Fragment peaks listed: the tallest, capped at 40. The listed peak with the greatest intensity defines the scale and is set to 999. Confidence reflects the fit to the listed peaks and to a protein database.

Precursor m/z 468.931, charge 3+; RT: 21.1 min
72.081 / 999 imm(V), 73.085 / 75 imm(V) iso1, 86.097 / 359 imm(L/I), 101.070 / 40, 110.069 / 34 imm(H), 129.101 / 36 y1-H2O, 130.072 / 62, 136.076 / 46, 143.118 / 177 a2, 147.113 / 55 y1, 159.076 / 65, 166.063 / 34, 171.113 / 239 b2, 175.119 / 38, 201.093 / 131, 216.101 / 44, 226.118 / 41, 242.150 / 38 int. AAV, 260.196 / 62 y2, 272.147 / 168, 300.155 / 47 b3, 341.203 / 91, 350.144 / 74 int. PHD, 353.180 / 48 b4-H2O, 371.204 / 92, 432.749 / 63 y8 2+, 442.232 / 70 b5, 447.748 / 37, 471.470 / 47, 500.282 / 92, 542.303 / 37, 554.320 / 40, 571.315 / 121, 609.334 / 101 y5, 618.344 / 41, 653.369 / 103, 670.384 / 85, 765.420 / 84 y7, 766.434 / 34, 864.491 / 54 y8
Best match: VAEAAVVGVPHDIK
Confidence: very strong, 99%
Modifications: none
Formula: C63H105N17O19
Monoisotopic mass: 1403.7773 Da
Protein's organism: Pseudomonas taiwanensis
Order not fixed by the main ion series: V1-A2, G8-V9, P10-D12

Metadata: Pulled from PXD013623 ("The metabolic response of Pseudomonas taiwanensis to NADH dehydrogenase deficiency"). Organism: Pseudomonas taiwanensis. Sample conditions: strain: VLB120; material: cells. Protein digestion was performed with trypsin. Instrument of acquisition: 6550 iFunnel Q-TOF LC/MS.